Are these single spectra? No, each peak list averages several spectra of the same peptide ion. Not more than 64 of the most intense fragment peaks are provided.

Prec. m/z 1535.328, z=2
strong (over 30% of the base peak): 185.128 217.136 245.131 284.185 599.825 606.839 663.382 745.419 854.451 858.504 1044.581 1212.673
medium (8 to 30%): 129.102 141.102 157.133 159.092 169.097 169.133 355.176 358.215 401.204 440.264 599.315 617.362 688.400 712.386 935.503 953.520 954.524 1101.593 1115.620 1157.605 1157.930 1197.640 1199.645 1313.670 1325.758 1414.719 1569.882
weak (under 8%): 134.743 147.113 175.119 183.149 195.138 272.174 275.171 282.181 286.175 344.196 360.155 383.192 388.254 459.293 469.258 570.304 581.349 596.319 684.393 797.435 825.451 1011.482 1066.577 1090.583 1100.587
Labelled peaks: 147.113: y1 | 275.171: y2 | 388.254: y3 | 459.293: y4 | 617.362: y6 | 688.400: y7 | 745.419: y8 | 858.504: y9 | 1044.581: y10 | 1115.620: y11 | 1212.673: y12 | 1325.758: y13 | 663.382: y13^2+ | 185.128: b2 | 282.181: b3 | 581.349: b5 | 129.102: y1-H2O | 157.133: a2 | 141.102: int. PA-CO | 169.097: int. PA | 286.175: int. TAL | 355.176: int. PAW | 596.319: int. PAWLGA | 159.092: Imm-W
Shortlist:
1. AIPWIFAWTQNRLM[+15.9949]LPAWLGAGTALQK - very likely
2. AIPWIFAW[+15.9949]TQNRLMLPAWLGAGTALQK - long shot
3. AIPW[+15.9949]IFAWTQNRLMLPAWLGAGTALQK - long shot
Modified residues: oxidation on M14
Protein: Phosphoenolpyruvate carboxylase (ppc, P00864)
Species: Escherichia coli
Order not fixed by the main ion series: A1-I2, W4-I5, F6-M14, G22-T23

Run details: Biological source: Escherichia coli. Fragmented by HCD.